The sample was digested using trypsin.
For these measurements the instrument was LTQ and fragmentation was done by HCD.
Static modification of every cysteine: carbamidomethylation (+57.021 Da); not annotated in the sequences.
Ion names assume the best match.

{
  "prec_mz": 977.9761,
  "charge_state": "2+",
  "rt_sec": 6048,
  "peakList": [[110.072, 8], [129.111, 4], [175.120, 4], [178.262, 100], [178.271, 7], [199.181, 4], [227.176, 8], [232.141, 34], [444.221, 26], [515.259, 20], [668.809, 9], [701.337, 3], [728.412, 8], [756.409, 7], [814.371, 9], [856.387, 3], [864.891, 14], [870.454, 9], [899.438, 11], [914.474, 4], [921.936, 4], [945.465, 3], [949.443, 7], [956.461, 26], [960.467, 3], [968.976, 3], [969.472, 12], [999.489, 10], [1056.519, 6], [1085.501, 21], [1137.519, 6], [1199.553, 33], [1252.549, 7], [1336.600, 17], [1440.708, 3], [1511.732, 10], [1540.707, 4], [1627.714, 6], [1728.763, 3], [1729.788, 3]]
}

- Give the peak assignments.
  y2 at 232.141; y11 at 1199.553; y9 at 956.461; y4 at 444.221; y10 at 1085.501; y5 at 515.259; y12 at 1336.600; y16^2+ at 864.891; prec-NH3^2+ at 969.472; y8 at 899.438; b9 at 999.489; b14 at 1511.732; y15^2+ at 814.371; y12^2+ at 668.809; b8 at 870.454; b2 at 227.176; a7 at 728.412; imm. H at 110.072; b7 at 756.409; b10 at 1056.519; y15 at 1627.714; y1 at 175.120; y14 at 1540.707; a2 at 199.181; y6 at 701.337; y16-NH3^2+ at 856.387; y16 at 1728.763; prec-H2O^2+ at 968.976; b13 at 1440.708

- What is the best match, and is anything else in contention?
  ILTSGFHNEGPTWAPN[Deamidated]GR (99%)

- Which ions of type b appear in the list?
  b2, b7, b8, b9, b10, b13 and b14.

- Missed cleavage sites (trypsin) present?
  No site was missed.

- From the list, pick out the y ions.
  y1, y2, y4, y5, y6, y8, y9, y10, y11, y12, y14, y15 and y16.